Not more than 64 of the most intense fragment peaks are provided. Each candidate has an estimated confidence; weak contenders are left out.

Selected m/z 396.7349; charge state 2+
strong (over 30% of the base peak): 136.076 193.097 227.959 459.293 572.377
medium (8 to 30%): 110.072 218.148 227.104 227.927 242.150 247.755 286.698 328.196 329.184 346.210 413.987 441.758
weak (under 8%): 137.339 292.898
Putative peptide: GYILQAK
ID confidence: 99%
Next best: none
Molecular formula: C37H61N9O10; Mass error: +1.4 ppm; Explained intensity: 76%; Cleavages seen: 4 of 6; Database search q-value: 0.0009; Observed mass: 791.455 Da
Interpreted peaks:
m/z 218.15: y2
m/z 346.21: y3
m/z 459.29: y4
m/z 572.38: y5
m/z 286.70: y5^2
m/z 328.20: y3-H2O
m/z 329.18: y3-NH3
m/z 193.10: a2
m/z 242.15: int(LQ)
m/z 136.08: imm Y

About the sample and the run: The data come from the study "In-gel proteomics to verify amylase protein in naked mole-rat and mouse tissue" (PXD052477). The study's record names Mus musculus and Heterocephalus glaber. The sample: extract: in-gel tryptic digest. Enzyme used for proteolysis: trypsin. Setup: Orbitrap Exploris 480, HCD.